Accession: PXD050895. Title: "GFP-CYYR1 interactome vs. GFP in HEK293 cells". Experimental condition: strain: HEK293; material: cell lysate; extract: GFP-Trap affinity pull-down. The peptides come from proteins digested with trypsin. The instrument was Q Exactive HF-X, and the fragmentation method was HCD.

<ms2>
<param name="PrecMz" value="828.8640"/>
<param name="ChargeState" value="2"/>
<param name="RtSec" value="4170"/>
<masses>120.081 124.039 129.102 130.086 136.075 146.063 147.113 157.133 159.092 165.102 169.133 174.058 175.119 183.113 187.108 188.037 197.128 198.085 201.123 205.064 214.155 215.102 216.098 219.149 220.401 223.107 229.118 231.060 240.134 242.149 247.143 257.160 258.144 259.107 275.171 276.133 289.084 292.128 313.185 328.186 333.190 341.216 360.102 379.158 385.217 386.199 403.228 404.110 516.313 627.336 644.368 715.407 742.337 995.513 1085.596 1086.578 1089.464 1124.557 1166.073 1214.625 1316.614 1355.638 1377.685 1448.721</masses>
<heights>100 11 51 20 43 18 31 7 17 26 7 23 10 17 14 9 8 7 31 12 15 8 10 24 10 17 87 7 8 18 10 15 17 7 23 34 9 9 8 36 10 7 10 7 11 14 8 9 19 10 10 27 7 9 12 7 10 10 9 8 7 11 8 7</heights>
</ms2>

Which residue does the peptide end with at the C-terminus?
K, that is, lysine.

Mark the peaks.
147.11: y1 +K, 333.19: y2 +W, 995.51: y7, 1124.56: y8 +E, 742.34: y11^2+ +DDE, 174.06: b1 +(ac)-M, 289.08: b2 +D, 404.11: b3 +D, 129.10: y1-H2O, 130.09: y1-NH3, 146.06: a1, 136.08: imm Y, 159.09: imm W

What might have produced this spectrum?
(ac)-MDDEEETYRLWK - 99%
Another precursor seems to contribute: LDVFQSYQSATHEQTKAYEEQLAQLQQK, 4+, precursor 828.66. Ions: 229.12: b2, 275.17: y2, 328.19: b3, 403.23: y3, 516.31: y4, 644.37: y5, 715.41: y6, 1085.60: y9, 1214.63: y10